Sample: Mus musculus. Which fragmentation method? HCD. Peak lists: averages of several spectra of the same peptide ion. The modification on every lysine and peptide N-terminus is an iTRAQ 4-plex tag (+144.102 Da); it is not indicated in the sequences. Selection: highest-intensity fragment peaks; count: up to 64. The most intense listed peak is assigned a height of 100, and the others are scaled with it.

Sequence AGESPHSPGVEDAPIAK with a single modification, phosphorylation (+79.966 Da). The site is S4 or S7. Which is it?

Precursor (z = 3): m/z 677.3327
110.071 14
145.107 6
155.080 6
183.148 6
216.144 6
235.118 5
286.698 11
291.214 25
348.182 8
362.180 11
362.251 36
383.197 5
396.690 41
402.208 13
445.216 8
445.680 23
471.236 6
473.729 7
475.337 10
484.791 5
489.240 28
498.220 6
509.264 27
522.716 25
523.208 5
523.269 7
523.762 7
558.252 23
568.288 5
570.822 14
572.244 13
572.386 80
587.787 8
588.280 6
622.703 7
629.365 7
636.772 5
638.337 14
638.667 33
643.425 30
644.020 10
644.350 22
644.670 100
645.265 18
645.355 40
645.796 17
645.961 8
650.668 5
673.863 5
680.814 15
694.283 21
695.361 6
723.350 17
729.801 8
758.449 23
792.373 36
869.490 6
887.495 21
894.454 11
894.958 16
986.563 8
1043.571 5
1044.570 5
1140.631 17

S7 is the site: AGESPHS[+79.9663]PGVEDAPIAK. Looking at b6++ at 362.180, b4 at 489.240 and b6 at 723.350, the match is with S7, not with S4.

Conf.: high, 99%
Marked peaks: 644.67 -> parent-H3PO4+++; 572.39 -> y4; 396.69 -> b7-H3PO4++; 792.37 -> b7-H3PO4; 362.25 -> y2; 643.43 -> y5; 489.24 -> b4; 291.21 -> y1; 522.72 -> b9++; 758.45 -> y6; 445.68 -> b7++; 887.50 -> y7; 694.28 -> b12++; 723.35 -> b6; 1140.63 -> y10; 680.81 -> b13-H3PO4++; 110.07 -> immonium H; 570.82 -> y10++; 572.24 -> b10++; 402.21 -> b3; 286.70 -> y4++; 362.18 -> b6++; 475.34 -> y3; 986.56 -> y8; 729.80 -> b13++; 587.79 -> b11-H3PO4++; 445.22 -> b8-H3PO4++; 523.27 -> b10-H3PO4++; 473.73 -> b9-H3PO4++; 523.76 -> b10-H3PO4++ M+1; 145.11 -> intact tag; 588.28 -> b11-H3PO4++ M+1; 498.22 -> internal PGVED; 695.36 -> a6; 155.08 -> internal PG; 471.24 -> b4-H2O; 216.14 -> b1; 869.49 -> y7-H2O; 568.29 -> b5-H2O; 673.86 -> y12-H3PO4++; 235.12 -> internal PH; 383.20 -> internal PGVE; 636.77 -> b11++; 1044.57 -> y9 M+1; 1043.57 -> y9